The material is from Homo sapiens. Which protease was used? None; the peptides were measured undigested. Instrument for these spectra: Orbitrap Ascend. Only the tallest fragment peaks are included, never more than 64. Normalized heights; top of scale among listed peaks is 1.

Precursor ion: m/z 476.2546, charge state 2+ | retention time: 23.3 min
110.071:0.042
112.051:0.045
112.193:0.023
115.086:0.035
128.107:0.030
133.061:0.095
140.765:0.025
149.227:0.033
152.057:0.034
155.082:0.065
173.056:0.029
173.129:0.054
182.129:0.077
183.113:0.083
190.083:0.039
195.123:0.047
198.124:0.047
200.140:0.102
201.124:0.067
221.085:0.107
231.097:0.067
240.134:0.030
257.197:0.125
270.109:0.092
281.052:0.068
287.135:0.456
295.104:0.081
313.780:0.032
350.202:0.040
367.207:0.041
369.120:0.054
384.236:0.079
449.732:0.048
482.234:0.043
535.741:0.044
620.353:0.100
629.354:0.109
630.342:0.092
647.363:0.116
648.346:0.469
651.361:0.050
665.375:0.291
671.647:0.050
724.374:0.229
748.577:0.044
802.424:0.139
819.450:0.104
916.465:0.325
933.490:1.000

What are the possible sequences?
QVRPPSPGN (very high)

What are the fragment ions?
648.35 (b6-NH3+), 287.14 (y3+), 665.38 (b6+), 724.37 (y7+), 802.42 (b8-NH3+), 647.36 (b6-H2O+), 819.45 (b8+), 200.14 (a2+), 133.06 (y1+), 270.11 (y3-NH3+), 384.24 (b3+), 155.08 (int. PG), 367.21 (b3-NH3+), 190.08 (y2+), 173.06 (y2-NH3+)

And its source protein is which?
Ensconsin (MAP7, Q14244), residues 360 to 368.